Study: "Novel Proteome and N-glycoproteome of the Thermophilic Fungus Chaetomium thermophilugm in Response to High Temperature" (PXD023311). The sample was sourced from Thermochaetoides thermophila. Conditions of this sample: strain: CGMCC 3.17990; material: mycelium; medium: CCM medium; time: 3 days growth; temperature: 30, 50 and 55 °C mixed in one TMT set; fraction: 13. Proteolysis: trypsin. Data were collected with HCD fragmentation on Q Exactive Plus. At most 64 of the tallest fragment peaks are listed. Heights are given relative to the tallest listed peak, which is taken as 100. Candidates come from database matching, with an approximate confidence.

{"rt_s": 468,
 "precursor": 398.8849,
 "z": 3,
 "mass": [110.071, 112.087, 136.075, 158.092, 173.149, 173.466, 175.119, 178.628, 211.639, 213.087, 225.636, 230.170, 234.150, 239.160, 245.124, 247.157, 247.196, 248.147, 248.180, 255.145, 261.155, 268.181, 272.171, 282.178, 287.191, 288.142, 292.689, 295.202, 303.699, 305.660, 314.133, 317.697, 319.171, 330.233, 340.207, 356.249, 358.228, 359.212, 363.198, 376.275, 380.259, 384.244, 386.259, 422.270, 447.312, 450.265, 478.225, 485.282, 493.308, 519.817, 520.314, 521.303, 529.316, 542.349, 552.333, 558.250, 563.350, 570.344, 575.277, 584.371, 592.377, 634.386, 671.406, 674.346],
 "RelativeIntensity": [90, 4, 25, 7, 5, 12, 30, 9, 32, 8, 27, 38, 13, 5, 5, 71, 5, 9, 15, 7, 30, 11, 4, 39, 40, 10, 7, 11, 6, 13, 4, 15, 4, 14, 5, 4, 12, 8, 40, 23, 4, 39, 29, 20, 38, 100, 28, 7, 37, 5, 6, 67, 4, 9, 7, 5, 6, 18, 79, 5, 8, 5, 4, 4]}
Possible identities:
* (+229.16)-GPHVPDTSR, probability 99%
Modified residues: a TMT 6/10/11-plex tag on the N-terminus
Formula: C48[13C]4H84N15[15N]O16
Precursor mass error: -2.3 ppm
Backbone bonds with an ion: 7 of 8
Source protein: threonine--tRNA ligase (CTHT_0048800, G0SB41)
Position in protein: 255-263
Taxon: Chaetomium thermophilum
Residues whose order the peaks leave open: T7-S8
Assigned peaks: 175.119: y1, 363.198: y3, 478.225: y4, 575.277: y5, 288.142: y5(2+), 674.346: y6, 287.191: b1, 384.244: b2, 521.303: b3, 261.155: b3(2+), 359.212: b5(2+), 158.092: y1-NH3, 245.124: y2-NH3, 558.250: y5-NH3, 356.249: a2, 493.308: a3, 213.087: int PD, 314.133: int PDT, 110.071: imm H, 112.087: imm R-NH3, 230.170: whole tag